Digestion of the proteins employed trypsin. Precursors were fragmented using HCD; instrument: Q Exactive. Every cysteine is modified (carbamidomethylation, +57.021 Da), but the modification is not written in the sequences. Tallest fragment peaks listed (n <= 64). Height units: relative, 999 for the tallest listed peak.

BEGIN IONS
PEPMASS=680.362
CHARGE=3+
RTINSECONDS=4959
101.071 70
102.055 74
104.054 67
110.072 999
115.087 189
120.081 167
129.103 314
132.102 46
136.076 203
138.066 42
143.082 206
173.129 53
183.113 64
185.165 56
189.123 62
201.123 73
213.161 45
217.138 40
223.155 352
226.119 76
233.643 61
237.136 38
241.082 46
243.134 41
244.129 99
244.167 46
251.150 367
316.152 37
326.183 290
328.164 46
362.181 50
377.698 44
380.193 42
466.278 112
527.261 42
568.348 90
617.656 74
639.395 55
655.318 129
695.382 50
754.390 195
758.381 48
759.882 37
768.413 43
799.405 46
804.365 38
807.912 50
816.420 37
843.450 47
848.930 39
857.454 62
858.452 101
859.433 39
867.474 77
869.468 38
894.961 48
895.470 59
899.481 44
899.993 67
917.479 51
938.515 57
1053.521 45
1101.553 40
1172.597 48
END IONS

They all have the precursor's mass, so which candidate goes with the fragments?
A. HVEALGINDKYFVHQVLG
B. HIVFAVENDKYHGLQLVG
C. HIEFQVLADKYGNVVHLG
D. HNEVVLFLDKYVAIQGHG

Choose C, HIEFQVLADKYGNVVHLG.

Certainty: firm, 99%
Peak identities: Imm-Q (101.07), Imm-E (102.06), Imm-H (110.07), Imm-F (120.08), Imm-Y (136.08), int. VL-28 (185.17), y2 (189.12), int. VL (213.16), a2 (223.16), int. VH (237.14), int. IE (243.13), int. DK (244.13), b2 (251.15), y3 (326.18), b5^2+ (328.16), b3-18 (362.18), b6^2+ (377.70), b3 (380.19), b4 (527.26), b5 (655.32), y7 (695.38), b6 (754.39), b13^2+ (758.38), b14-17^2+ (799.41), b14^2+ (807.91), b15-17^2+ (848.93), b15^2+ (857.45), y8 (858.45), b7 (867.47), y16^2+ (894.96), y16^2+ isotope (895.47), b16-17^2+ (917.48), b8 (938.52), b9 (1053.52), y10 (1101.55), y11 (1172.60)